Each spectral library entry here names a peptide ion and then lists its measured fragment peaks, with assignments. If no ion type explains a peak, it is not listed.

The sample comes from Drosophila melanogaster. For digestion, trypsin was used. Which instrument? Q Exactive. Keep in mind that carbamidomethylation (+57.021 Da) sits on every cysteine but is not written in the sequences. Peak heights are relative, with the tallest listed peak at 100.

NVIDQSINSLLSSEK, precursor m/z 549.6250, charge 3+
[101.071,4] (imm. Q),
[129.102,16] (y1-H2O),
[147.113,14] (y1),
[173.128,16] (int. SI-CO),
[186.124,100] (a2),
[201.124,8] (int. SI),
[202.081,6] (int. NS),
[214.118,40] (b2),
[244.093,5] (int. DQ),
[258.145,5] (y2-H2O),
[276.155,5] (y2),
[315.166,9] (int. SIN),
[327.203,7] (b3),
[357.175,5] (int. IDQ),
[363.186,10] (y3),
[450.218,42] (y4),
[563.307,53] (y5),
[639.305,6] (b6-H2O),
[657.327,9] (b6),
[676.387,6] (y6),
[763.415,20] (y7),
[859.456,7] (y8-H2O),
[860.440,7] (y8-NH3),
[877.464,47] (y8)
Match probability: 99%